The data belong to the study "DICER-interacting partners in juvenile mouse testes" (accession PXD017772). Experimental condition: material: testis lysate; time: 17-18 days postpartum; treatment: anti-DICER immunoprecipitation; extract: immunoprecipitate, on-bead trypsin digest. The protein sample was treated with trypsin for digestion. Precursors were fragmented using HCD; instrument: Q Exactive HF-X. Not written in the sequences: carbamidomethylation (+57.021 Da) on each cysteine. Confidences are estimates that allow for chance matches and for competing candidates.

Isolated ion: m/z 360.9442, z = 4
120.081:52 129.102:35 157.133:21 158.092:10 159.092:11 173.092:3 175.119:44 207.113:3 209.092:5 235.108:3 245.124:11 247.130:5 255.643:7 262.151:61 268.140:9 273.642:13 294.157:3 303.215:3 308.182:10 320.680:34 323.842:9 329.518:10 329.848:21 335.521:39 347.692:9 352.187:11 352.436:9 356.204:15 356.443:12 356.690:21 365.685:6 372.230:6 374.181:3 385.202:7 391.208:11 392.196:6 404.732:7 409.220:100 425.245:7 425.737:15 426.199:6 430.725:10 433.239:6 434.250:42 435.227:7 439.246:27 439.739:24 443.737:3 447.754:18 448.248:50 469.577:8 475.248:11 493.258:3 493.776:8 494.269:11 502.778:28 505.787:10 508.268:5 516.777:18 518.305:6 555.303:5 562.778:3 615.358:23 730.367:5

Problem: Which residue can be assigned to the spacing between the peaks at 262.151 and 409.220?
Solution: The spacing of 147.069 matches phenylalanine (F), whose residue mass is 147.068.

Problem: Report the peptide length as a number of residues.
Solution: Its length is 12 residues.

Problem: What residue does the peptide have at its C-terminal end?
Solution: Arginine, written R.

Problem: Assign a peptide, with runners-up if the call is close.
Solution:
#1 QRNGVRPSHFSR | 99%

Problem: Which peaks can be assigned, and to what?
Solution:
y1: 175.12
y2: 262.15
y3: 409.22
y4 2+: 273.64
y6: 730.37
y6 2+: 365.69
y7 2+: 443.74
b5: 555.30
b6 2+: 356.20
b7 2+: 404.73
b8 2+: 448.25
b9 2+: 516.78
y1-NH3: 158.09
y2-NH3: 245.12
y3-H2O: 391.21
y3-NH3: 392.20
y7-NH3 2+: 435.23
b2-NH3: 268.14
b6-NH3 2+: 347.69
b8-H2O 2+: 439.25
b8-NH3 2+: 439.74
b9-NH3 2+: 508.27
prec-H2O 4+: 356.44
prec-NH3 4+: 356.69
int FS-CO: 207.11
int FS: 235.11
imm F: 120.08

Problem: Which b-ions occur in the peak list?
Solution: b5, b6, b7, b8 and b9.

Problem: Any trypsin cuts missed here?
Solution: 1, C-terminal to R2.